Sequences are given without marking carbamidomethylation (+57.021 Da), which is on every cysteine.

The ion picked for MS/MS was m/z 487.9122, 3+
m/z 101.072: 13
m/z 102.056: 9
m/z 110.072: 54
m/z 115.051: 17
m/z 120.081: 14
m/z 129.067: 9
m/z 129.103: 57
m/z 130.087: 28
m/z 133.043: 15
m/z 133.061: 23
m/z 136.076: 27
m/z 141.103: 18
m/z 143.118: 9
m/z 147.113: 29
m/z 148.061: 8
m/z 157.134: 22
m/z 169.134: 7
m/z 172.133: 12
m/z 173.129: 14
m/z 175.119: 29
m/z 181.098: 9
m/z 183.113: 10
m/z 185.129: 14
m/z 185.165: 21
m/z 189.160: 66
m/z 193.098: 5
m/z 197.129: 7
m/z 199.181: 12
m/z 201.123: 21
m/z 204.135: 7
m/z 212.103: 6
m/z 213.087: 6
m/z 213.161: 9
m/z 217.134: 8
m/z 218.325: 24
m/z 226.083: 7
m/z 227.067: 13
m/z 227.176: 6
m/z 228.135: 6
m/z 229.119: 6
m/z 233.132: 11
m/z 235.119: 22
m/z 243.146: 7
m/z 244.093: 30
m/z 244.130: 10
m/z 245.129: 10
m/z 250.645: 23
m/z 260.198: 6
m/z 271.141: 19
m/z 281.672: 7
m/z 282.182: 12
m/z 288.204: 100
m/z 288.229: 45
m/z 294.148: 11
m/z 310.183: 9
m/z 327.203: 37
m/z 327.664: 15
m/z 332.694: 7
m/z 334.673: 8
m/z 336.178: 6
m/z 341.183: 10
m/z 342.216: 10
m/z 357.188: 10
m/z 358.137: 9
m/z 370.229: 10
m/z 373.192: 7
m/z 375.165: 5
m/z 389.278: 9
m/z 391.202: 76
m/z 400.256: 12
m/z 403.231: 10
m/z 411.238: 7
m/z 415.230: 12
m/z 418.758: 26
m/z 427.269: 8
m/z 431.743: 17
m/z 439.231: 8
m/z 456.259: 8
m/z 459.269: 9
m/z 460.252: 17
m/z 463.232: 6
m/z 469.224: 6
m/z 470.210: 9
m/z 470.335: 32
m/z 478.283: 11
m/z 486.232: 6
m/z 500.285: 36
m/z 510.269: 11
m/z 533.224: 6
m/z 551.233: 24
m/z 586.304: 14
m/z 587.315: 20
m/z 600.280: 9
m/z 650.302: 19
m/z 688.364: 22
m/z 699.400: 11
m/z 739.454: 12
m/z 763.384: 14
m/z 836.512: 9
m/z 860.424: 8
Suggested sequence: DQNK[+114.0429]VLVCPM[+15.9949]K
Est. probability: 0.99
Calculated mass: 1460.7116 Da | Mass error: +2.2 ppm | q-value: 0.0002 | Protein's organism: Homo sapiens
Peaks accounted for:
391.202	y3+
129.103	y1-H2O+
327.203	y3-CH4SO+
244.093	b2+
147.113	y1+
130.087	y1-NH3+
551.233	y4+
650.302	y5+
133.043	C(cam) immonium
586.304	y5-CH4SO+
763.384	y6+
227.067	b2-NH3+
101.072	Q immonium
294.148	y2+
358.137	b3+
600.280	b4+
456.259	b7++
373.192	y3-H2O+
226.083	b2-H2O+
533.224	y4-H2O+

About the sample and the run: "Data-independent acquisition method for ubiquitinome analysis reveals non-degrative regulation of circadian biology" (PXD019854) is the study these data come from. The sample was taken from Homo sapiens. Lysis in SDC buffer, reduction/alkylation, trypsin/LysC digestion; basic reversed-phase fractionation into 96 fractions concatenated into pools; K-ε-GG antibody diGly enrichment; nanoLC (50 cm C18) on Q Exactive HF-X, DDA Top12 HCD for library. The sample: strain: U2OS; material: cells; treatment: MG132 (proteasome inhibitor); dose: 10 µM; time: 4 h; medium: DMEM with 10% fetal bovine serum; extract: diGly (K-ε-GG) antibody enrichment; fraction: pool P1. The digest was prepared with trypsin. The peptide ions were fragmented by HCD.